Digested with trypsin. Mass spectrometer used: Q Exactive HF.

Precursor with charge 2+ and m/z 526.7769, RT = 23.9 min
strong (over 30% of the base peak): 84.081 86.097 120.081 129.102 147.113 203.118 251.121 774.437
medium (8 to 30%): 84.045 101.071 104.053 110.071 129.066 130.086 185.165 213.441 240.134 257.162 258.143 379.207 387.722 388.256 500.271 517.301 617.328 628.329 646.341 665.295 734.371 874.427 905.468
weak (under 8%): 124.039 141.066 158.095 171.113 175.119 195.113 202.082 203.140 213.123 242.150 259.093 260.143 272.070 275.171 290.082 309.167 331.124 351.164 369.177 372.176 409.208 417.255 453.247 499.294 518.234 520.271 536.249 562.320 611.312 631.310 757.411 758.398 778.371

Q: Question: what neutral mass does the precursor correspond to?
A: It is 1051.539 Da, since (m/z − 1.00728) × 2 gives that value.

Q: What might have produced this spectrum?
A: FMKEEIQK
Certainty: 0.99

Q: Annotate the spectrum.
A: 84.045 Imm-E-H2O, 84.081 Imm-K-NH3, 86.097 Imm-L/I, 101.071 Imm-Q, 104.053 Imm-M, 120.081 Imm-F, 129.102 y1-H2O, 130.086 y1-NH3, 147.113 y1, 242.150 IQ internal, 251.121 a2, 257.162 y2-H2O, 258.143 y2-NH3, 259.093 EE internal, 260.143 MK internal, 275.171 y2, 372.176 EEI internal, 379.207 y6-NH3++, 387.722 y6++, 388.256 y3, 453.247 y7++, 499.294 y4-H2O, 500.271 y4-NH3, 517.301 y4, 536.249 b4, 628.329 y5-H2O, 646.341 y5, 665.295 b5, 757.411 y6-NH3, 774.437 y6, 778.371 b6, 905.468 y7

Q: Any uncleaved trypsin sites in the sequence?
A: 1 in total, after K3.

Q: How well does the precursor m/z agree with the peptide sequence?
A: A theoretical m/z of 526.7759 puts the error at +1.9 ppm.